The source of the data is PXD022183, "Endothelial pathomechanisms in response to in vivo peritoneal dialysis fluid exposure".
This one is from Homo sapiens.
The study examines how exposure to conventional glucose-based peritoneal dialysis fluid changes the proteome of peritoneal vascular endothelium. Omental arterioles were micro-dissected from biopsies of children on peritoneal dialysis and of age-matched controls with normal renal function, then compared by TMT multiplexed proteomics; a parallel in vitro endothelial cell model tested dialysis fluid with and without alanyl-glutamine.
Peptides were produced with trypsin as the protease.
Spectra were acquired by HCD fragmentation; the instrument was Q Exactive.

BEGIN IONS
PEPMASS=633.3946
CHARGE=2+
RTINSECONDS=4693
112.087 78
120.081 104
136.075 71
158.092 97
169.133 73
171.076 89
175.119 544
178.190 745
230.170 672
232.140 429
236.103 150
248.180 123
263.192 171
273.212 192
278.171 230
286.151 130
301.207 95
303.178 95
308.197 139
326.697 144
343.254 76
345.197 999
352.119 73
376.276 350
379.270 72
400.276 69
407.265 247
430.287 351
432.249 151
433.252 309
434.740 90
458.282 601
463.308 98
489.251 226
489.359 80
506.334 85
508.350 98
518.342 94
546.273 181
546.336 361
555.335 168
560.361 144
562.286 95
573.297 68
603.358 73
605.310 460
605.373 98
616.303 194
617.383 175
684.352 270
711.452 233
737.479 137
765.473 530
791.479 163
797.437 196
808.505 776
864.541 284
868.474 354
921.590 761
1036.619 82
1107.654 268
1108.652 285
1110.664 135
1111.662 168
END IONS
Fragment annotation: 345.197 b(1), 808.505 y(7), 921.590 y(8), 230.170 whole tag, 458.282 b(2), 175.119 y(1), 765.473 b(5), 430.287 a(2), 864.541 b(6), 407.265 internal PPLV, 711.452 y(6), 555.335 b(3), 791.479 y(7)-17, 308.197 internal LPP, 737.479 a(5), 286.151 y(2)-17, 158.092 y(1)-17, 303.178 y(2), 506.334 internal PPLVV, 112.087 immonium R-17
Call: (tmt)-DLPPLVVQR 99%
Mods: a TMT 6/10/11-plex tag on the N-terminus; Molecular formula: C55[13C]4H101N14[15N]O15; Calculated monoisotopic mass: 1264.7706 Da; Precursor mass error: +3.2 ppm; Share of listed intensity explained: 47%; Bonds covered: 7 of 8; Species: Homo sapiens; Observed mass: 1264.775 Da; Order taken from the database: P4-L5